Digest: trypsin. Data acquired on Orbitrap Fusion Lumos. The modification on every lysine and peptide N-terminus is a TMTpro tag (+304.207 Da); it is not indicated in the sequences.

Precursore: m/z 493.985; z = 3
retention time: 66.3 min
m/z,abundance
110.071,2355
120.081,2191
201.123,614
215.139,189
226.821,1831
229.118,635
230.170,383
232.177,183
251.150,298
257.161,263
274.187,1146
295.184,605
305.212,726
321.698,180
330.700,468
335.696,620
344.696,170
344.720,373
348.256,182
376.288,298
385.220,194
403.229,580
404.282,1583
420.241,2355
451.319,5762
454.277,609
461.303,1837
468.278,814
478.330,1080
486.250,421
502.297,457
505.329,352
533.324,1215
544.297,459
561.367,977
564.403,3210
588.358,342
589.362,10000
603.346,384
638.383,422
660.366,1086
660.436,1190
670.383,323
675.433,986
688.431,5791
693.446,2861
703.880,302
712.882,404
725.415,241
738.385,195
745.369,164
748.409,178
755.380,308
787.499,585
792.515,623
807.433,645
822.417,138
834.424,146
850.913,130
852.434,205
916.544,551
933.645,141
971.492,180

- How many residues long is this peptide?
  The peptide has 8 residues.

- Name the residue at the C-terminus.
  Lysine (K).

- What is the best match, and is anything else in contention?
  VGQVVELK [high, 99%]

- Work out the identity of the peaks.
  589.36 [b3]; 688.43 [b4]; 451.32 [y1]; 564.40 [y2]; 693.45 [y3]; 461.30 [b2]; 404.28 [b1]; 660.44 [a4]; 675.43 [y3-H2O]; 561.37 [a3]; 305.21 [tag ion]; 229.12 [internal VE]; 792.52 [y4]; 201.12 [internal VE-CO]; 787.50 [b5]; 916.54 [b6]; 376.29 [a1]
Likely interfering peptide: DLHWDIRPSPHFGTVEVR, 5+, precursor 493.87. Ions: 274.19 [y2]; 403.23 [y3]; 502.30 [y4]; 533.32 [b2]; 603.35 [y5]; 660.37 [y6]; 670.38 [b3]; 807.43 [y7]; 971.49 [b5]